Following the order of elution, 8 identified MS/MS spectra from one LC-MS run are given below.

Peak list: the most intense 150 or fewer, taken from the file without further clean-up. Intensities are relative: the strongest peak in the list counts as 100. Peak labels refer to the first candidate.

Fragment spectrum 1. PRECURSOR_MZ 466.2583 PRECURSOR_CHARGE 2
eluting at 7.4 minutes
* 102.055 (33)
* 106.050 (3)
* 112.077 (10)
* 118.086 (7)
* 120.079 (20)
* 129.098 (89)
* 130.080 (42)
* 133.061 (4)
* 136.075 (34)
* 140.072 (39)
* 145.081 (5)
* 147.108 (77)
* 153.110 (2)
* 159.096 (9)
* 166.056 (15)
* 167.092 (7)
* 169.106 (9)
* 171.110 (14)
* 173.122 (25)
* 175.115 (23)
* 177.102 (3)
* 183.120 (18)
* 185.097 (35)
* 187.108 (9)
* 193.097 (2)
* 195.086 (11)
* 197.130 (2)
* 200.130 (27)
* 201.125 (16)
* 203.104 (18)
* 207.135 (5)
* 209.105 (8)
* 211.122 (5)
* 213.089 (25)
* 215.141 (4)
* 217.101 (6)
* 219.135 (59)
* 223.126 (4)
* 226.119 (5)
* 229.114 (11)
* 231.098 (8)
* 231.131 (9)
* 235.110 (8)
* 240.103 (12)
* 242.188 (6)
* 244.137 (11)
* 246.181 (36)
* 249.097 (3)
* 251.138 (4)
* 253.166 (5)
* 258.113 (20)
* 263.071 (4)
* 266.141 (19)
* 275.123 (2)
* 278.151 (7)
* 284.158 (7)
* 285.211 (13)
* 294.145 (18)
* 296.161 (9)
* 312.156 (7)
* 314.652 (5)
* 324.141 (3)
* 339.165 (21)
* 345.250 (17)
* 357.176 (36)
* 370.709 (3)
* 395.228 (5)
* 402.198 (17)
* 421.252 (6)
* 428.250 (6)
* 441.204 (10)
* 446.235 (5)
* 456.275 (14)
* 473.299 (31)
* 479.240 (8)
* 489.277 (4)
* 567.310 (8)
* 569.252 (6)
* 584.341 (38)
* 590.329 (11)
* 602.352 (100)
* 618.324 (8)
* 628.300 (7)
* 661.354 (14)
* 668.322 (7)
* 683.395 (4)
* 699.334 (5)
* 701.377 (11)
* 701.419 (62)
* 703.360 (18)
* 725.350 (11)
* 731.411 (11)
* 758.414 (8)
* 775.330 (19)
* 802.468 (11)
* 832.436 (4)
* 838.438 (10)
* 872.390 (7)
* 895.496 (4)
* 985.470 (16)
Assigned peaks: y2 +VK 246.181, y3 +V 345.250, y5 +EQ 602.352, y6 +V 701.419, y7 +T 802.468, b2 +ET 231.098, y5-H2O 584.341, b2-H2O 213.089, b3-H2O 312.156, b5-H2O 569.252, b6-H2O 668.322, a1 102.055, a2 203.104, int VEQ-H2O 339.165, int VEQ 357.176
Sequence: ETVEQVVK
Conf.: near certain, 99%
Calculated monoisotopic mass: 930.5022 Da
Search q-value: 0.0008

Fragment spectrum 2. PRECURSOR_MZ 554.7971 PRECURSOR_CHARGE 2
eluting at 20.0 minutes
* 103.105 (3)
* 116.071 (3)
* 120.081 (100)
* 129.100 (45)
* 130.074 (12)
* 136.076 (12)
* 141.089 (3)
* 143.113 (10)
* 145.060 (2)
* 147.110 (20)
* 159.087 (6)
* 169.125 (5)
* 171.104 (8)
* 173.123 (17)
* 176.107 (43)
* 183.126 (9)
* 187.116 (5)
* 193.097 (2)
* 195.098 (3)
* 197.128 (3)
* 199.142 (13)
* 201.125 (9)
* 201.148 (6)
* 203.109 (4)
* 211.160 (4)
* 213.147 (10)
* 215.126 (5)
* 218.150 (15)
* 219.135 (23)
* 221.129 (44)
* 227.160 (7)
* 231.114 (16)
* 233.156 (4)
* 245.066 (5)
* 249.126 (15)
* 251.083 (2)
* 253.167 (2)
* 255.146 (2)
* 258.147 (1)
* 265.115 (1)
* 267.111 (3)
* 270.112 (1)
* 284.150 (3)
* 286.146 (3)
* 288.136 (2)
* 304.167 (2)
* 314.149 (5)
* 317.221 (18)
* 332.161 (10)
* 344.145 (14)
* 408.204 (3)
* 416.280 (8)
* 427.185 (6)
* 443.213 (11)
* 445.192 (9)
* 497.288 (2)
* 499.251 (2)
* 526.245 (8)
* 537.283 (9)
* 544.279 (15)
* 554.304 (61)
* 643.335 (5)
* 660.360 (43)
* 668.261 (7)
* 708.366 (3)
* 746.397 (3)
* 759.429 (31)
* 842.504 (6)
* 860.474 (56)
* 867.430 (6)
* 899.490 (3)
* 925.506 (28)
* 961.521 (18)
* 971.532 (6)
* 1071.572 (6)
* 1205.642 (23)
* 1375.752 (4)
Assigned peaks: y2 +AK 218.150, y3 +V 317.221, y6 +DEV 660.360, y7 +V 759.429, y8 +T 860.474, y9 +T 961.521, b2 +FT 249.126, y2-NH3 201.125, y6-NH3 643.335, b2-H2O 231.114, b3-H2O 332.161, a2 221.129, int VDE 344.145, int VDEV 443.213, int TVDE 445.192, F immonium 120.081
Sequence: FTTVDEVVAK
Conf.: near certain, 99%
Calculated monoisotopic mass: 1107.5812 Da
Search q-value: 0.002

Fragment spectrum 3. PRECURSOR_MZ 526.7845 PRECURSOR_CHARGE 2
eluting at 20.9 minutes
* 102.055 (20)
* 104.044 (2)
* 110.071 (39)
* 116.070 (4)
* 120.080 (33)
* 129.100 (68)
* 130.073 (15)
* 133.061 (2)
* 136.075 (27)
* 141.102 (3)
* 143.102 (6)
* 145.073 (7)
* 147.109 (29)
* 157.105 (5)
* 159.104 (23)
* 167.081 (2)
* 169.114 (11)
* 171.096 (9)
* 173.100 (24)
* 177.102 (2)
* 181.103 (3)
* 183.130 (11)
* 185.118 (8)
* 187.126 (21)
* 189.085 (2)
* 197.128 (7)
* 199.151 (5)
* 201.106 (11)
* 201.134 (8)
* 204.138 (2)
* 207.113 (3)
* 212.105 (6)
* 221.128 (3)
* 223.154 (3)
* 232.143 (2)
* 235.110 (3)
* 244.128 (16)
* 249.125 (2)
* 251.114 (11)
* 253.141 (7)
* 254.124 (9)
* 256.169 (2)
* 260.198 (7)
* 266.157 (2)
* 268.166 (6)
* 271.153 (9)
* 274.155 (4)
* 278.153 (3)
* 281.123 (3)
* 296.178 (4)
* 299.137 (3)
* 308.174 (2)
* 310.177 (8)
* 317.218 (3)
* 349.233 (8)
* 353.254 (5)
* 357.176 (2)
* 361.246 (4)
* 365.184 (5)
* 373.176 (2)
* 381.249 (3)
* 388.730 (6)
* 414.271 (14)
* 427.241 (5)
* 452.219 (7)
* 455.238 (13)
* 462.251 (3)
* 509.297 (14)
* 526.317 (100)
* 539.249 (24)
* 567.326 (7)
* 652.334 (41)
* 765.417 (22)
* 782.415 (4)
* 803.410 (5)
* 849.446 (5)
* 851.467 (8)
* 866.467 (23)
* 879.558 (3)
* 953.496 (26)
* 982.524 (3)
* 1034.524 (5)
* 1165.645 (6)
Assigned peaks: y2 +MK 278.153, y3 +S 365.184, y4 +S 452.219, y5 +S 539.249, y6 +L 652.334, y7 +L 765.417, y8 +T 866.467, y9 +S 953.496, y8-NH3 849.446
Sequence: VSTLLSSSMK
Conf.: near certain, 99%
Calculated monoisotopic mass: 1051.5583 Da
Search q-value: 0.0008

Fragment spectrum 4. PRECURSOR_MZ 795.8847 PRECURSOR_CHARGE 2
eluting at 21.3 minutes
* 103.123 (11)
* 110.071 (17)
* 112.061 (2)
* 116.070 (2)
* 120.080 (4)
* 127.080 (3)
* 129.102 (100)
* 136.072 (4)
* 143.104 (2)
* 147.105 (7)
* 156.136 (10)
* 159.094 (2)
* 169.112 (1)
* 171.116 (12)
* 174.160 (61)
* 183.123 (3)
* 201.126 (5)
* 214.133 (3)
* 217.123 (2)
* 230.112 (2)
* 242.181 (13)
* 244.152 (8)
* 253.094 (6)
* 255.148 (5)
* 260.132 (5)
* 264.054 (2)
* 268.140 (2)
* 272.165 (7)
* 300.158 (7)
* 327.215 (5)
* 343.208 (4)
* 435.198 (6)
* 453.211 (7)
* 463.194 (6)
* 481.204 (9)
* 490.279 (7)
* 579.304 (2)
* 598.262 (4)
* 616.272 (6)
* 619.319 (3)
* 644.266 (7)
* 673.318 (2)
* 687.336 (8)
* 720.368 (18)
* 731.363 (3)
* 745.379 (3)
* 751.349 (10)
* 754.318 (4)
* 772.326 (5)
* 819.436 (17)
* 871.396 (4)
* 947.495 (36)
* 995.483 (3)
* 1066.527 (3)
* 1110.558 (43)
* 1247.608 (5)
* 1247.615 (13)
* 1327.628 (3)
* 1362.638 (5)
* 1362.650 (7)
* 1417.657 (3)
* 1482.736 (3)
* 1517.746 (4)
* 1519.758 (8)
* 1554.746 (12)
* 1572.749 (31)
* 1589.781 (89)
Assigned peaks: y3 +APR 343.208, y4 +F 490.279, y5 +E 619.319, y6 +T 720.368, y7 +V 819.436, y8 +Q 947.495, y9 +Y 1110.558, y10 +H 1247.615, y11 +D 1362.638, y12^2 +V 731.363, b4 481.204, b5 +Y 644.266, b6 +Q 772.326, b7 +V 871.396, y2-NH3 255.148, y11-NH3^2 673.318, b4-H2O 463.194, b6-H2O 754.318, b10-NH3^2 616.272, a2 201.126, a4 453.211, H immonium 110.071, F immonium 120.080
Sequence: EVDHYQVTEFAPR
Conf.: near certain, 99%
Calculated monoisotopic mass: 1589.7474 Da
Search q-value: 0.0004

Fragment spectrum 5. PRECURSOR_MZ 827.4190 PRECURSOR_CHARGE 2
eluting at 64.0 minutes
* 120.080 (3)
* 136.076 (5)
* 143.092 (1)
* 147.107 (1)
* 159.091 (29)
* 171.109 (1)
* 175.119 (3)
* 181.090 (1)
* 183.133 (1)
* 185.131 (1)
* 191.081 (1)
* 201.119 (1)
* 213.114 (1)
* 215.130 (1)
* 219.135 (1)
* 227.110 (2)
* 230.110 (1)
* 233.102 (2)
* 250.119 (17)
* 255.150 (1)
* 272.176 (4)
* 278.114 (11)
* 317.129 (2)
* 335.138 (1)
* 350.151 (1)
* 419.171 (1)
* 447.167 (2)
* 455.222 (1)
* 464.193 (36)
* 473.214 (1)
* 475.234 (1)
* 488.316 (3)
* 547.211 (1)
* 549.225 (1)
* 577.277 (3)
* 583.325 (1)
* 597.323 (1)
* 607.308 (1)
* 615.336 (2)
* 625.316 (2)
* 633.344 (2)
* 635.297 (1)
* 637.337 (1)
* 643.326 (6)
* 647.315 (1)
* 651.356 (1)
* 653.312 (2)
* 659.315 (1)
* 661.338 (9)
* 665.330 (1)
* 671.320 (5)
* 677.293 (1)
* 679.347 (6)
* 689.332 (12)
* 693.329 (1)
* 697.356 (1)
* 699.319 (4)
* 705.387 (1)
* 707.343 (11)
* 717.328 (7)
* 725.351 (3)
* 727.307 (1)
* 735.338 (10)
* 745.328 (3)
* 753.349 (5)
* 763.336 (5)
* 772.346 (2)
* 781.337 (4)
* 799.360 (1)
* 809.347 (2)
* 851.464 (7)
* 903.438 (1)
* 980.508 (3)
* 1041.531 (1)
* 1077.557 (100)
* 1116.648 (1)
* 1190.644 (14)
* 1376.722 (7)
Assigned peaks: y1 +R 175.119, y4 +SLI 488.316, y7 +AYE 851.464, y8 +E 980.508, y9 +P 1077.557, y10 +I 1190.644, y11 +W 1376.722, b2 +NY 278.114, b3 +W 464.193, b4 +I 577.277, b3-NH3 447.167, a2 250.119, int YW 350.151, Y immonium 136.076, W immonium 159.091
Sequence: NYWIPEAYESLIR
Conf.: near certain, 99%
Calculated monoisotopic mass: 1652.8199 Da
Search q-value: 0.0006

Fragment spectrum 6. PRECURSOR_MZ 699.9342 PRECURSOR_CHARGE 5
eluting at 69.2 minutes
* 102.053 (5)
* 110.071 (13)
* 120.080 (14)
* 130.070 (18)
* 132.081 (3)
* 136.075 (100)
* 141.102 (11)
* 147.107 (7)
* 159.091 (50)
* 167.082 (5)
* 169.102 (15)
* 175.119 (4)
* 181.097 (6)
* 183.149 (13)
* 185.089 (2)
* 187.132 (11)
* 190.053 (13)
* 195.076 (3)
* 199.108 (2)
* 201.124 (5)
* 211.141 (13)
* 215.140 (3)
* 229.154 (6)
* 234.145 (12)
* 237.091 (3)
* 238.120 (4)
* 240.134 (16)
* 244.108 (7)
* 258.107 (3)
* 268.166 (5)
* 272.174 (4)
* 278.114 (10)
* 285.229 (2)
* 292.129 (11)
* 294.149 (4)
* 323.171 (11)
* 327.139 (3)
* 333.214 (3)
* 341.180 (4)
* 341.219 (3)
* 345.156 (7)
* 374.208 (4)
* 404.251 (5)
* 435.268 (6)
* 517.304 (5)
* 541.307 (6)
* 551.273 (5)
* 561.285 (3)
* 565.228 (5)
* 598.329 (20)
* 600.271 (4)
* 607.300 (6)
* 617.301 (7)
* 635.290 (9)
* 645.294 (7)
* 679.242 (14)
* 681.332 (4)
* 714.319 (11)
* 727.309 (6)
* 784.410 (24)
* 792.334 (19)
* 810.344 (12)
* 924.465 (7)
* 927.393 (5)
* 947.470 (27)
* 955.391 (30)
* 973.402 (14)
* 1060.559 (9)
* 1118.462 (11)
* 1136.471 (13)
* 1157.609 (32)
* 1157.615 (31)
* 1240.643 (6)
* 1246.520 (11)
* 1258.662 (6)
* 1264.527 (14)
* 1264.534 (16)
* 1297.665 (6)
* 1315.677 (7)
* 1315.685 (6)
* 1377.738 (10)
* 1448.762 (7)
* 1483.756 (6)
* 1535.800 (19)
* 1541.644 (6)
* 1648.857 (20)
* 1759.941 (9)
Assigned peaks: y2 +SK 234.145, y3 +V 333.214, y4 +A 404.251, y5 +H 541.307, y6 +G 598.329, y7 +W 784.410, y8 +Y 947.470, y9 +L 1060.559, y10 +P 1157.609, y11 +T 1258.662, y12 +G 1315.677, b6 810.344, b7 +Y 973.402, b8 +Y 1136.471, b9 +Q 1264.527, b11 +YN 1541.644, y11-H2O 1240.643, y12-H2O 1297.665, y13-H2O 1483.756, b5-H2O 679.242, b6-H2O 792.334, b7-H2O 955.391, b8-H2O 1118.462, b9-H2O 1246.520, int TP-H2O 181.097, int TP 199.108, int TI 215.140, int PAA 240.134, int WG 244.108, int YN 278.114, int YQ 292.129, int PAAT 341.180, int WGT 345.156, int PLY 374.208, H immonium 110.071, Y immonium 136.075, W immonium 159.091
Sequence: EEDWHLYYQYNPAATIWGTPLYWGHAVSK
Conf.: near certain, 99%
Calculated monoisotopic mass: 3494.6360 Da
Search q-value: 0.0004

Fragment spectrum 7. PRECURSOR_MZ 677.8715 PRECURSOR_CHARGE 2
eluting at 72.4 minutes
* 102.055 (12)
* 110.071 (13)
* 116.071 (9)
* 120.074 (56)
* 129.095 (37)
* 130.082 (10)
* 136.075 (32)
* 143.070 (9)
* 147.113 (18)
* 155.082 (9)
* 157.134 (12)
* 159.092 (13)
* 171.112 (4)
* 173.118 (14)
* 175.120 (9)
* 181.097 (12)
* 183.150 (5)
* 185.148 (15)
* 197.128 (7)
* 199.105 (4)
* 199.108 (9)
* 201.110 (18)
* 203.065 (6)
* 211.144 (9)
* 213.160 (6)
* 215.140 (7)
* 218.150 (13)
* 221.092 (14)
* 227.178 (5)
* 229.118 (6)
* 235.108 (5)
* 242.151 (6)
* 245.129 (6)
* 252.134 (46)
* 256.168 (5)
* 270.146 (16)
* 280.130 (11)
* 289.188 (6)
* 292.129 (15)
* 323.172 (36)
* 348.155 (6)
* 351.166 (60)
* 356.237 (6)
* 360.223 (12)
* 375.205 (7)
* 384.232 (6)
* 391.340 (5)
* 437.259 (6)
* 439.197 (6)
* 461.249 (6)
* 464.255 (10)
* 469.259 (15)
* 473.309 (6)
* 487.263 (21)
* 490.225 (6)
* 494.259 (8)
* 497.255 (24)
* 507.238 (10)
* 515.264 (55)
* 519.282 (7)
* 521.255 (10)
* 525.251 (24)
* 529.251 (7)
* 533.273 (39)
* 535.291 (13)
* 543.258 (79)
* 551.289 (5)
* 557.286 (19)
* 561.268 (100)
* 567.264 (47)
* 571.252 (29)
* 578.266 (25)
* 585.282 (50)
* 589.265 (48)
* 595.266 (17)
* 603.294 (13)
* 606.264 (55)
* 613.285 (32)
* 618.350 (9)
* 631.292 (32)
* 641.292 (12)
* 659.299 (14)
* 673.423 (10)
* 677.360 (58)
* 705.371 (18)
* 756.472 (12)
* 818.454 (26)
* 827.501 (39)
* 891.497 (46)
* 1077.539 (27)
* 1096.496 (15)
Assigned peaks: y1 +K 147.113, y2 +A 218.150, y3 +A 289.188, y4 +A 360.223, y5 +L 473.309, y7 +TV 673.423, y9 +AM(ox) 891.497, b3 +(pyro)-QPA 280.130, b4 +A 351.166, b5 +L 464.255, b6 +A 535.291, y9-CH4SO 827.501, a2 181.097, a3 252.134, a4 323.172
Sequence: (pyro)-QPAALAM(ox)TVLAAAK
Conf.: near certain, 99%
Calculated monoisotopic mass: 1353.7326 Da
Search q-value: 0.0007

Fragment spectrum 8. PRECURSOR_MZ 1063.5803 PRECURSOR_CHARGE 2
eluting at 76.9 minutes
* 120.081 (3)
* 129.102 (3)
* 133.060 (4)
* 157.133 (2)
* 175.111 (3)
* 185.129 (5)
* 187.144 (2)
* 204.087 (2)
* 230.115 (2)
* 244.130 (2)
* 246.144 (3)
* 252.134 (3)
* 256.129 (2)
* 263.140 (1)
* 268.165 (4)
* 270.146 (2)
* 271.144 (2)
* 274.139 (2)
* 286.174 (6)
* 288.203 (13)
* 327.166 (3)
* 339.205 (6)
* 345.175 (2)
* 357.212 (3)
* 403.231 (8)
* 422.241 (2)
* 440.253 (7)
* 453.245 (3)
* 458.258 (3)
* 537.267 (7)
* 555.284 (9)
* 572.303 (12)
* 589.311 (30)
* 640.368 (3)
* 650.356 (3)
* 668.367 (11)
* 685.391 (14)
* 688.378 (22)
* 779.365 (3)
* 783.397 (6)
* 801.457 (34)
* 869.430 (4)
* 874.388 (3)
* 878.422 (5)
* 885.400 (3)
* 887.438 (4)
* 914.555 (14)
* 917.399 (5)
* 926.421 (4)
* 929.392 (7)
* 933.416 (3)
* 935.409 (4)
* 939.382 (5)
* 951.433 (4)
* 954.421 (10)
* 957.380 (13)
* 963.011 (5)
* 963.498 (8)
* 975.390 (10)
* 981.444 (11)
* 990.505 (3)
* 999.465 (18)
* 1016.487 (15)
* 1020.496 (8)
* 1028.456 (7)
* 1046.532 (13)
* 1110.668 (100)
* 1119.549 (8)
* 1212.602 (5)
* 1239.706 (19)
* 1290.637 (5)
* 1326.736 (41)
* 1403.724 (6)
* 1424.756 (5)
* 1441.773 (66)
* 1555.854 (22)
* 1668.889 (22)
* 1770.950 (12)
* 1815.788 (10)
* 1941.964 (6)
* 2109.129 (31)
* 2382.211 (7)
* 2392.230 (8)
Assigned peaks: y2 +LR 288.203, y3 +D 403.231, y4 +W 589.311, y5 +V 688.378, y6 +L 801.457, y7 +I 914.555, y9 +PV 1110.668, y10 +E 1239.706, y11 +S 1326.736, y12 +D 1441.773, y14 +NL 1668.889, b2 +IA 185.129, b3 +T 286.174, b4 +A 357.212, b5 +T 458.258, b6 +N 572.303, b7 +L 685.391, b9 +DS 887.438, b10 +E 1016.487, b12 +PV 1212.602, y12-NH3 1424.756, y17-NH3^2 963.011, b3-H2O 268.165, b4-H2O 339.205, b5-H2O 440.253, b6-NH3 555.284, b7-NH3 668.367, b8-NH3 783.397, b9-H2O 869.430, b10-NH3 999.465, a2 157.133, int ATA 244.130, int TAT-H2O 256.129, int TAT 274.139, int ATAT 345.175
Sequence: IATATNLDSEPVILVWDLR
Conf.: near certain, 99%
Calculated monoisotopic mass: 2125.1419 Da
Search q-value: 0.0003

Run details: Peptides were produced with trypsin as the protease.